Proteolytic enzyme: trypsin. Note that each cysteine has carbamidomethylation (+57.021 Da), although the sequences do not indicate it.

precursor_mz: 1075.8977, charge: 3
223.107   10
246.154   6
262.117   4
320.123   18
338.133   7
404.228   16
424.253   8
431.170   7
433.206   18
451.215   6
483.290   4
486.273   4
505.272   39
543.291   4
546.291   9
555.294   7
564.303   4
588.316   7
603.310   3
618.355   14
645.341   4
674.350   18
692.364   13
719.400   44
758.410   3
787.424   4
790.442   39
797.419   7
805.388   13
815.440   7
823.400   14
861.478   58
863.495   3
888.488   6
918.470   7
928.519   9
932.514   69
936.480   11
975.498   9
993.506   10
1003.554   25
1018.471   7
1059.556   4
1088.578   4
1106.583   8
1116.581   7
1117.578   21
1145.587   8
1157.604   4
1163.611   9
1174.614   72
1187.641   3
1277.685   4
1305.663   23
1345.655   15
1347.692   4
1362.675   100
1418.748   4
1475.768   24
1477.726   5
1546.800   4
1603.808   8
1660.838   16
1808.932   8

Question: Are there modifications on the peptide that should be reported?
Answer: Negative.

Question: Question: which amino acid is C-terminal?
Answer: R (arginine).

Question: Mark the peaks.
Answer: 246.154 y2 +AR; 404.228 y4 +GT; 505.272 y5 +T; 618.355 y6 +I; 719.400 y7 +T; 790.442 y8 +A; 861.478 y9 +A; 932.514 y10 +A; 1003.554 y11 +A; 1117.578 y12 +N; 1174.614 y13 +G; 1305.663 y14 +M; 1362.675 y15 +G; 1475.768 y16 +I; 1546.800 y17 +A; 1603.808 y18 +G; 1660.838 y19 +G; 975.498 y22²⁺ +AAF; 1145.587 y26²⁺; 338.133 b3 +SYS; 451.215 b4 +I; 564.303 b5 +L; 692.364 b7 +GA; 823.400 b8 +M; 936.480 b9 +I; 993.506 b10 +G; 1106.583 b11 +L; 1163.611 b12 +G; 1418.748 b15 +IAA; 1157.604 y13-NH3; 1345.655 y15-NH3; 320.123 b3-H2O; 433.206 b4-H2O; 546.291 b5-H2O; 603.310 b6-H2O; 674.350 b7-H2O; 805.388 b8-H2O; 918.470 b9-H2O; 1088.578 b11-H2O; 223.107 a2; 262.117 int FGG

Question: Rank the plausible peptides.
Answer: SYSILGAMIGLGIAAFGGAIGMGNAAAATITGTAR (very high, 99%)